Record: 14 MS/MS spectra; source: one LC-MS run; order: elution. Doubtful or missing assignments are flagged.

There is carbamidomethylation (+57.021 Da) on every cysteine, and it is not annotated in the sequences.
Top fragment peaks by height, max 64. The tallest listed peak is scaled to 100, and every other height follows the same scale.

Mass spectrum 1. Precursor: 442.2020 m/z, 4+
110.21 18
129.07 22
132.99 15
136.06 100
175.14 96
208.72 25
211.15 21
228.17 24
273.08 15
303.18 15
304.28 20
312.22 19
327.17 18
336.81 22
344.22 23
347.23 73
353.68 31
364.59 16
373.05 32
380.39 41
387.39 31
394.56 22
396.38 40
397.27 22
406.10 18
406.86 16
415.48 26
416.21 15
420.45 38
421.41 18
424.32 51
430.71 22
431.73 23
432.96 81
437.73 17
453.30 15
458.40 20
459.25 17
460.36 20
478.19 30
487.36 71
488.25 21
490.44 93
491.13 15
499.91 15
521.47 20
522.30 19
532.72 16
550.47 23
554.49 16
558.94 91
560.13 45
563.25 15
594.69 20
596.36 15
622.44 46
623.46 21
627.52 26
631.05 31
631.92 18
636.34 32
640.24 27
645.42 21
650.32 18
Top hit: ARVCYHDRETMGDR
Conf.: very high
Modifications: only the fixed ones
Elemental formula: C70H112N26O24S2
Observed mass: 1764.779 Da
Explained peaks:
175.14: y1
347.23: y3
478.19: y4
432.96: y7(2+)
490.44: y8(2+)
558.94: y9(2+)
373.05: y9(3+)
640.24: y10(2+)
228.17: b2
487.36: b4
650.32: b5
353.68: b8(3+)
211.15: b2-17
327.17: b3 or y8(3+)
110.21: H immonium
136.06: Y immonium
488.25: b4 M+1

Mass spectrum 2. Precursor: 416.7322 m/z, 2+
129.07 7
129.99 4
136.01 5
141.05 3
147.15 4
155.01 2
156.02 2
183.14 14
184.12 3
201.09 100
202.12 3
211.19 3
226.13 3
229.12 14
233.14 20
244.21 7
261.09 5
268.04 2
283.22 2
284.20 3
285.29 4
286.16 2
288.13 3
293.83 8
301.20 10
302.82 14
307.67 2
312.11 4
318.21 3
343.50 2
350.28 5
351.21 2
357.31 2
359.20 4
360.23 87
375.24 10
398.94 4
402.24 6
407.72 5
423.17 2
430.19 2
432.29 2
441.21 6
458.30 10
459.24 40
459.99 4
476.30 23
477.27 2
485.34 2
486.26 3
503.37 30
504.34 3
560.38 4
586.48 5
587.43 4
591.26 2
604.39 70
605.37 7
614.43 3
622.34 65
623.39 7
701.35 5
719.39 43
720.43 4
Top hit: IPYGTGPK
Conf.: very high
Modifications: none
Elemental formula: C39H61N9O11
Observed mass: 831.450 Da
Explained peaks:
147.15: y1
244.21: y2
301.20: y3
402.24: y4
459.24: y5
622.34: y6
719.39: y7
360.23: y7(2+)
211.19: b2
129.07: y1-18
226.13: y2-18
283.22: y3-18
284.20: y3-17
441.21: y5-18
302.82: y6-18(2+)
701.35: y7-18
183.14: a2
136.01: Y immonium
623.39: y6 M+1
720.43: y7 M+1

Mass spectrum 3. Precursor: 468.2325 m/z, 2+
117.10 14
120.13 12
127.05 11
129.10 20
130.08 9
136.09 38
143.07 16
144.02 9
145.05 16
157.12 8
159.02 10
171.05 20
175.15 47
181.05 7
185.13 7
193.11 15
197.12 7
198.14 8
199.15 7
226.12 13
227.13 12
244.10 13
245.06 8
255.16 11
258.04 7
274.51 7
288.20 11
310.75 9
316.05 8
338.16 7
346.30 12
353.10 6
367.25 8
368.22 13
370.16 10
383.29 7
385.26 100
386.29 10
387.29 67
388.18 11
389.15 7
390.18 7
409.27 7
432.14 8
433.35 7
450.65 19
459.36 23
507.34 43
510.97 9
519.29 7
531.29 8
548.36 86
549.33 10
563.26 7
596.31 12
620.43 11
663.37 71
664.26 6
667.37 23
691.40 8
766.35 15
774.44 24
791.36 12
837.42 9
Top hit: GSQDYPLR
Conf.: very high
Modifications: none
Elemental formula: C40H62N12O14
Observed mass: 934.450 Da
Explained peaks:
175.15: y1
288.20: y2
385.26: y3
548.36: y4
663.37: y5
791.36: y6
145.05: b2
157.12: y1-18
367.25: y3-18
368.22: y3-17
531.29: y4-17
774.44: y6-17
387.29: y6-18(2+)
127.05: b2-18
255.16: b3-18
370.16: b4-18
117.10: a2
459.36: prec-18(2+)
136.09: Y immonium
386.29: y3 M+1
549.33: y4 M+1
664.26: y5 M+1

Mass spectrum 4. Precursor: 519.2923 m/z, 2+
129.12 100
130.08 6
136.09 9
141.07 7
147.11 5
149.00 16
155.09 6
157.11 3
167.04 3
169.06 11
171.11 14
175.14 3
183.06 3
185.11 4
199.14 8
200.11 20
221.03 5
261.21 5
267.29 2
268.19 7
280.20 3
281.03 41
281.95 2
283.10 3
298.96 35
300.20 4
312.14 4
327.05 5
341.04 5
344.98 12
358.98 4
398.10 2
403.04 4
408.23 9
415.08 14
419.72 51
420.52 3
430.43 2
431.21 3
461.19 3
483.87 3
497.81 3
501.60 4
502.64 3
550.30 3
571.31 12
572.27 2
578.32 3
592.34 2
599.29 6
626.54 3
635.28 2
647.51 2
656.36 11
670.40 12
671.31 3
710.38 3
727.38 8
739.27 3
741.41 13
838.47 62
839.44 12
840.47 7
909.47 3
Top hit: AKPAVYFGGK
Conf.: very high
Modifications: none
Elemental formula: C50H76N12O12
Observed mass: 1036.570 Da
Explained peaks:
147.11: y1
261.21: y3
408.23: y4
571.31: y5
670.40: y6
741.41: y7
838.47: y8
419.72: y8(2+)
200.11: b2
129.12: y1-18
183.06: b2-17
280.20: b3-17
136.09: Y immonium
572.27: y5 M+1
671.31: y6 M+1
839.44: y8 M+1

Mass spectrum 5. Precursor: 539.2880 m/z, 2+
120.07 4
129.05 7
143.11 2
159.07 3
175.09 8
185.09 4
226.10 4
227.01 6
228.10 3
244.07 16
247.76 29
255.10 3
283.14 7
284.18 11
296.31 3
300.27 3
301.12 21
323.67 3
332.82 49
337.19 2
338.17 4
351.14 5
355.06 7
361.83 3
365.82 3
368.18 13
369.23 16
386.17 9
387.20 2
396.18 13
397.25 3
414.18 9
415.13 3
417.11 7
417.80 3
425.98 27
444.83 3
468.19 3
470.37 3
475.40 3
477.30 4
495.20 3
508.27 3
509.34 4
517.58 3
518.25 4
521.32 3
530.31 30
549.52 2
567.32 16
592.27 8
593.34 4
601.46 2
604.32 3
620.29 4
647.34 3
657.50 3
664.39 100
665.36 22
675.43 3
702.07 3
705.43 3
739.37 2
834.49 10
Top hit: GADAVAALFSR
Conf.: moderate
Observed mass: 1076.561 Da
Explained peaks:
175.09: y1
664.39: y6
332.82: y6(2+)
834.49: y8
129.05: b2
244.07: b3
414.18: b5
647.34: y6-17
226.10: b3-18
396.18: b5-18
386.17: a5
530.31: prec-18(2+)
120.07: F immonium
397.25: b5-18 M+1
415.13: b5 M+1
665.36: y6 M+1

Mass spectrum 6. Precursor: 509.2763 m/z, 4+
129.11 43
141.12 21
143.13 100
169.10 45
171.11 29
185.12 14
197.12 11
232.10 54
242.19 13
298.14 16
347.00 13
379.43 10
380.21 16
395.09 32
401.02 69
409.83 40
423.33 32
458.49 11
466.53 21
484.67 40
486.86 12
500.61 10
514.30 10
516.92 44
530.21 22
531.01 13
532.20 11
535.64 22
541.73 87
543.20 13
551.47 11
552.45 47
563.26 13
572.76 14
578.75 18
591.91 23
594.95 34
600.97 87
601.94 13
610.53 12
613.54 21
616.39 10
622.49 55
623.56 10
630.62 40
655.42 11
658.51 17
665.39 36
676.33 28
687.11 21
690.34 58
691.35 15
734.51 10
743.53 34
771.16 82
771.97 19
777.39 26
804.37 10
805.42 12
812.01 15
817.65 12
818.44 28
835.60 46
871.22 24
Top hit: VPPAEPALAESSKPTMRPR
Conf.: high
Modifications: none
Elemental formula: C88H148N26O27S
Observed mass: 2033.076 Da
Explained peaks:
486.86: y8(2+)
530.21: y9(2+)
594.95: y10(2+)
630.62: y11(2+)
687.11: y12(2+)
458.49: y12(3+)
771.16: y14(2+)
835.60: y15(2+)
871.22: y16(2+)
613.54: y17(3+)
197.12: b2
804.37: b16(2+)
169.10: a2

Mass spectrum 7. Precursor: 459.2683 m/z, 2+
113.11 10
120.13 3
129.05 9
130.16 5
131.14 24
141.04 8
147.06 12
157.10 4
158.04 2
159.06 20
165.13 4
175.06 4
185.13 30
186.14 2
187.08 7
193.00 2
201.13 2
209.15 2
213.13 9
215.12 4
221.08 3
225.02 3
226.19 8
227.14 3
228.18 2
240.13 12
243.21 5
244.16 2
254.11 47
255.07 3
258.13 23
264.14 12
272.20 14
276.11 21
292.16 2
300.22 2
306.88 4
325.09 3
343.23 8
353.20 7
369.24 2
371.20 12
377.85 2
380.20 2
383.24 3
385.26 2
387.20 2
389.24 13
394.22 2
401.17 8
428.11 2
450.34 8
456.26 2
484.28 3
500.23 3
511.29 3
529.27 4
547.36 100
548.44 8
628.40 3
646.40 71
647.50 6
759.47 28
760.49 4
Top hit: GTLVSAIEK
Conf.: high
Modifications: none
Elemental formula: C40H72N10O14
Observed mass: 916.522 Da
Explained peaks:
147.06: y1
276.11: y2
389.24: y3
547.36: y5
646.40: y6
759.47: y7
380.20: y7(2+)
159.06: b2
272.20: b3
371.20: b4
129.05: y1-18
258.13: y2-18
628.40: y6-18
141.04: b2-18
254.11: b3-18
353.20: b4-18
511.29: b6-18
131.14: a2
343.23: a4
548.44: y5 M+1
647.50: y6 M+1
760.49: y7 M+1

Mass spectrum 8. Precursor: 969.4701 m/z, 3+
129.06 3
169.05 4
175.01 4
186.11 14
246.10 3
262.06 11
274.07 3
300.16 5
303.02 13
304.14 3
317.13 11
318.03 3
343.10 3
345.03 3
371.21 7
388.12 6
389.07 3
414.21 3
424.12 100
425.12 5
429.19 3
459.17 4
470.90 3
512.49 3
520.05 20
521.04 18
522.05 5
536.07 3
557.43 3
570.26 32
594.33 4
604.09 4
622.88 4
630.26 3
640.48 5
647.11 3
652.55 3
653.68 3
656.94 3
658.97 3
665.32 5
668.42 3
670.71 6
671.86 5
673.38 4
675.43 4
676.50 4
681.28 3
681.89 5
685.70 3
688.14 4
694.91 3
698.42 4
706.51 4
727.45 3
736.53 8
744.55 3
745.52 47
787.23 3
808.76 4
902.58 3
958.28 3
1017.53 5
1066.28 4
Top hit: ANMAADTTDTTETGDAPLIDLNEASIKK
Conf.: high
Modifications: none
Elemental formula: C120H200N32O49S
Observed mass: 2905.388 Da
Explained peaks:
675.43: y6
902.58: y8
1017.53: y9
186.11: b2
317.13: b3
388.12: b4
459.17: b5
169.05: b2-17

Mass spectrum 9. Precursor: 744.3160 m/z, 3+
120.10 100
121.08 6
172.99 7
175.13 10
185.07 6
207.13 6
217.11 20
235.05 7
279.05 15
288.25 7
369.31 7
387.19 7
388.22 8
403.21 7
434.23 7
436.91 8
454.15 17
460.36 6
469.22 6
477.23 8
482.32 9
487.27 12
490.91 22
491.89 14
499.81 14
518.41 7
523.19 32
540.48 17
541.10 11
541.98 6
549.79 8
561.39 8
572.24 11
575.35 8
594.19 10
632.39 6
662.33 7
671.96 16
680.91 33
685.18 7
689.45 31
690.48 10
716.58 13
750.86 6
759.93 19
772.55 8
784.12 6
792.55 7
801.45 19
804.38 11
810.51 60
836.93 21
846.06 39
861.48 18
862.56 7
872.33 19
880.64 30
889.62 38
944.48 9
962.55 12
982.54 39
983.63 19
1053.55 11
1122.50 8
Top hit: no peptide assigned
Observed mass: 2229.926 Da

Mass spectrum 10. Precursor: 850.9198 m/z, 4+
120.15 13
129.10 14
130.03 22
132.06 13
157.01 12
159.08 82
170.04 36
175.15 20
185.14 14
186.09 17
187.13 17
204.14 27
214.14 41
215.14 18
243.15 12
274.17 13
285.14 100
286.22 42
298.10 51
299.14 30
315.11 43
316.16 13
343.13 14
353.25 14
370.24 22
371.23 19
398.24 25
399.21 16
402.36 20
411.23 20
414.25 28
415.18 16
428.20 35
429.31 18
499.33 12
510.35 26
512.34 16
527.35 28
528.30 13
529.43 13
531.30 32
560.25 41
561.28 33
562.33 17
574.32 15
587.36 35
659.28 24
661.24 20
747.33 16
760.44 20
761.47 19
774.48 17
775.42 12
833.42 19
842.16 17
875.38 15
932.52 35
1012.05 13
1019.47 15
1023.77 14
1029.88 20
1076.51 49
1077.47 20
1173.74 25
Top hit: WQLEFEPTEAKKPDPLTGWAGSGDTQEQVR
Conf.: very high
Modifications: none
Elemental formula: C151H226N40O50
Observed mass: 3399.650 Da
Explained peaks:
175.15: y1
274.17: y2
402.36: y3
531.30: y4
659.28: y5
760.44: y6
875.38: y7
932.52: y8
1019.47: y9
510.35: y9(2+)
1076.51: y10
574.32: y11(2+)
315.11: b2
428.20: b3
833.42: b6
298.10: b2-17
411.23: b3-17
120.15: F immonium
159.08: W immonium
1077.47: y10 M+1

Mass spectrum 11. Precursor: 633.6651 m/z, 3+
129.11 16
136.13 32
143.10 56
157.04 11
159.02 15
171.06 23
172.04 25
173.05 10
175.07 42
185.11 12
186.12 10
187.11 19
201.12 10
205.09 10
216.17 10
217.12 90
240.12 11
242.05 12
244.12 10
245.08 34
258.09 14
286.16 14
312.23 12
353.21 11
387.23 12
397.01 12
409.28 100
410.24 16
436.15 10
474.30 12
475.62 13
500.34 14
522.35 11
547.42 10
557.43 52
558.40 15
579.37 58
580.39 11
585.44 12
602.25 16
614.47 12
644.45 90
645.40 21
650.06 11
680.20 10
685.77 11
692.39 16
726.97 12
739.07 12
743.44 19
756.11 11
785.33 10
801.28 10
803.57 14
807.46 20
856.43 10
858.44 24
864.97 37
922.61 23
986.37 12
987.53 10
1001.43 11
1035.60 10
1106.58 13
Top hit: MLYSQGIALDDLGIPHR
Conf.: very high
Modifications: none
Elemental formula: C84H135N23O25S
Observed mass: 1897.973 Da
Explained peaks:
175.07: y1
312.23: y2
409.28: y3
522.35: y4
579.37: y5
692.39: y6
807.46: y7
922.61: y8
1035.60: y9
1106.58: y10
245.08: b2
217.12: a2
205.09: y3(2+) or b3(2+)
136.13: Y immonium
410.24: y3 M+1
580.39: y5 M+1

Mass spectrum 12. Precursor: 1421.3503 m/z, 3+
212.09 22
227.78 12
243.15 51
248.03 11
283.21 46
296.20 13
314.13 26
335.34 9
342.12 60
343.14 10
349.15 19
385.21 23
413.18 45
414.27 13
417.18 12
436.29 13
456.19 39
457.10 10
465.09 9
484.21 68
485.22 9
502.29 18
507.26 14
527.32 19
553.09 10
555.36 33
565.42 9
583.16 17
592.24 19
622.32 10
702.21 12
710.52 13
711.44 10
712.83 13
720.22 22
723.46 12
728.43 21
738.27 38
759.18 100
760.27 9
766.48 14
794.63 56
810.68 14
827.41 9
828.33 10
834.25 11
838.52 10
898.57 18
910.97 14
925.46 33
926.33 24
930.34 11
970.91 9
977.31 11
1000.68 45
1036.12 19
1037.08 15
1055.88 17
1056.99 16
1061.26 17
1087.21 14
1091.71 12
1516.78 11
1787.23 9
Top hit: no reliable match
Observed mass: 4261.029 Da

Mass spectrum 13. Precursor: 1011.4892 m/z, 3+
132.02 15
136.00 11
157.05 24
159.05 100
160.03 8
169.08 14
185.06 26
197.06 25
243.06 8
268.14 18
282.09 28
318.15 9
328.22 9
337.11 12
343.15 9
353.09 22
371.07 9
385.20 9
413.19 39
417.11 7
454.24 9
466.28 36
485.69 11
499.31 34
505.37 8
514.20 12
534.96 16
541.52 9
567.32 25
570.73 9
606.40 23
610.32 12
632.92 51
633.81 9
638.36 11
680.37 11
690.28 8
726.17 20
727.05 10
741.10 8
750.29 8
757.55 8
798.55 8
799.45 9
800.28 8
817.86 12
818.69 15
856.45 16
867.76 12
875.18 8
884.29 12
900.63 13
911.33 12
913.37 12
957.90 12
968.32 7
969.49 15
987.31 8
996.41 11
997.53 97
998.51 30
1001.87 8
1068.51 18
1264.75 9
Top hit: no reliable match
Observed mass: 3031.446 Da

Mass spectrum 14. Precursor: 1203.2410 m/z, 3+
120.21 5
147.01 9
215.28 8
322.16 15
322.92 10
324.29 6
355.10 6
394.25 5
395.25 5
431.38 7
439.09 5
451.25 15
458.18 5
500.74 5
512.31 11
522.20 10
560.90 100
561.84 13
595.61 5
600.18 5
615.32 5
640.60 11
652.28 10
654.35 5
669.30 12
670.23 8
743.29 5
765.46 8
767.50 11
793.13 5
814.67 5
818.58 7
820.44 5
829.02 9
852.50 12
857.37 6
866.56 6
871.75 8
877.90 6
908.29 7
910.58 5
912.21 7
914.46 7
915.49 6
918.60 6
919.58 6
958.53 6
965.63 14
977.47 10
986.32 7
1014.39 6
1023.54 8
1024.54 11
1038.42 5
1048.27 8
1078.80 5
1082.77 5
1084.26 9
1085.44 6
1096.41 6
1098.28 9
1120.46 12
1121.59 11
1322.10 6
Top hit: ILSPDKIVVLPDM[Oxidation]AAGCSLEDSCPPEQFAEFR
Conf.: high
Modifications: oxidation on M13
Elemental formula: C157H247N39O52S3
Observed mass: 3606.701 Da
Explained peaks:
322.16: y2
451.25: y3
522.20: y4
669.30: y5
1023.54: y8
512.31: y8(2+)
1120.46: y9
560.90: y9(2+)
986.32: y16(2+)
1322.10: y23(2+)
654.35: b6
767.50: b7
866.56: b8
965.63: b9
1078.80: b10
652.28: y5-17
977.47: y16-18(2+)
120.21: F immonium
1121.59: y9 M+1

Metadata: The study's record names Rhizobium sp. Leaf68 and Sphingomonas sp. Leaf257. The digest was prepared with trypsin. MS2 spectra: HCD, acquired on Orbitrap Fusion. Expect fragment mass errors of up to 0.5 m/z.